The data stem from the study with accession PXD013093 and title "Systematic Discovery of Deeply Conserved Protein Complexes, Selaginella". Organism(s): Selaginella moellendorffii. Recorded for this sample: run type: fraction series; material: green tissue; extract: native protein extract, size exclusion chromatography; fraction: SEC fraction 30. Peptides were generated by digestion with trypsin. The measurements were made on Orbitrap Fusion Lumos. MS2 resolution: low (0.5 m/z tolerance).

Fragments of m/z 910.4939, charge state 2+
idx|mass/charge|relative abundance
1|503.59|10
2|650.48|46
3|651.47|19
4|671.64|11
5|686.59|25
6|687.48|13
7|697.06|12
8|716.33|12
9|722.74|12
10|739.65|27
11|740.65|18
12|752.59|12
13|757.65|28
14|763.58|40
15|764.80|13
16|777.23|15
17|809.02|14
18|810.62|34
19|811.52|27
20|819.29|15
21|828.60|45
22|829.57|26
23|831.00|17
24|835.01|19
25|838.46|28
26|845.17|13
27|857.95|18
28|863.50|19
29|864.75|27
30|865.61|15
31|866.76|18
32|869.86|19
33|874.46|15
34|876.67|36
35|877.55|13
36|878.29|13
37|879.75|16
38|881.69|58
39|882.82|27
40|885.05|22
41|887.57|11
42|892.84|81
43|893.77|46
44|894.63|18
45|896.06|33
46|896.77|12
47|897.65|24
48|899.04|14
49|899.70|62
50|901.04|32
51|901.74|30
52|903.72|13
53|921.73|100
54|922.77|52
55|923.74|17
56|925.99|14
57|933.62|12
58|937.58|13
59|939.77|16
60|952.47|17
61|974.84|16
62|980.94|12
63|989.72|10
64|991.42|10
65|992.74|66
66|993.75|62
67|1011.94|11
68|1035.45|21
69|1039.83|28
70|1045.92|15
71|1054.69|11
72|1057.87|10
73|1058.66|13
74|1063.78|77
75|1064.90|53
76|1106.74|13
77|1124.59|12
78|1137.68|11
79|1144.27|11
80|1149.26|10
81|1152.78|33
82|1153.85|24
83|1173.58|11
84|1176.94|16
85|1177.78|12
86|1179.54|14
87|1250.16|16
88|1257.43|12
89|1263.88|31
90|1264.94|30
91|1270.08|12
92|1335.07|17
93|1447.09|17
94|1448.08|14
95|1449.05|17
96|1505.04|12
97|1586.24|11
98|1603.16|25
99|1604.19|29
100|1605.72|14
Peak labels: y9 921.73, y11 1063.78, y10 992.74, b10 899.70, b10-H2O 881.69, y11 13C 1064.90, y9 13C 922.77, y6 650.48, b9 828.60, y7 763.58, b9-H2O 810.62, b13-H2O 1152.78, y13 1263.88, y13 13C 1264.94, parent-H2O++ 901.74, b8 757.65, b10-H2O 13C 882.82, b8-H2O 739.65, y8 864.75, b9 13C 829.57, b13-H2O 13C 1153.85, y6 13C 651.47, y12 1176.94, y8 13C 865.61, y12 13C 1177.78, y5 503.59
Likeliest peptide: GSDLLASLAAGTLFEGVAK - 99%
Elemental formula: C81H134N20O27; Calculated monoisotopic mass: 1818.9727 Da; Intensity explained: 43%; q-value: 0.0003; From protein: Uncharacterized protein (SELMODRAFT_54706, D8RWX5); Measured neutral mass: 1818.973 Da; Residues whose order the peaks leave open: G1-A6, E15-K19